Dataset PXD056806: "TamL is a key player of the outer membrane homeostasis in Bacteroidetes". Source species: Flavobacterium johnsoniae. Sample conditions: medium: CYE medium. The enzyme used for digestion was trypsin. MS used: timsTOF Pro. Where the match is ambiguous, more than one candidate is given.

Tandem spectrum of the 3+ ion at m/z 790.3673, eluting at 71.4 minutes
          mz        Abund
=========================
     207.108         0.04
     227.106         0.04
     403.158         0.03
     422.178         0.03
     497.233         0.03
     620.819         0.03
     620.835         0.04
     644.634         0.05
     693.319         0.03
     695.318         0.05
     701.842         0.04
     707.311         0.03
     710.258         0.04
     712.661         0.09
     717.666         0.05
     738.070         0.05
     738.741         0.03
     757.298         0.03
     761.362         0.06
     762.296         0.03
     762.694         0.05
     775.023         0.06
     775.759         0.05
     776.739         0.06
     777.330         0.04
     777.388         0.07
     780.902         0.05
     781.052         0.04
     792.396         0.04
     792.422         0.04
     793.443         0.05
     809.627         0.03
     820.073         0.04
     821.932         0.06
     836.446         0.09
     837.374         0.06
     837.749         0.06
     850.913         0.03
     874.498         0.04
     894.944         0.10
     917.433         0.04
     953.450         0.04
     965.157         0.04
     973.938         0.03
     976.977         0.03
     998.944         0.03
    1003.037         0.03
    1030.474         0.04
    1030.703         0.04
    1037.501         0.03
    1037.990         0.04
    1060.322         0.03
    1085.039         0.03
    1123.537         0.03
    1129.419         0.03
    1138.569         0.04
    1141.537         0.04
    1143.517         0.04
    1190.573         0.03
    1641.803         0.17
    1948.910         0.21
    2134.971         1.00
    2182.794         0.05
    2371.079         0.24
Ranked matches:
#1 SFGEC[Carbamidomethyl]FGTQDFKEGTAAFLEK: fairly high, 90%
Formula: C106H153N25O35S; Theoretical neutral mass: 2368.0682 Da; Cleavages seen: 8 of 20; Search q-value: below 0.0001; Stretches of unproven order: G7-D10, F11-E13, G14-K21
What each peak is: {"2134.971": "y19", "1948.910": "y17", "1641.803": "y15", "894.944": "y16²⁺", "836.446": "y8", "620.835": "y11²⁺", "1030.474": "y18-H2O²⁺", "710.258": "b6-H2O", "1141.537": "y20²⁺", "403.158": "b4-H2O", "693.319": "y18³⁺", "1129.419": "b10"}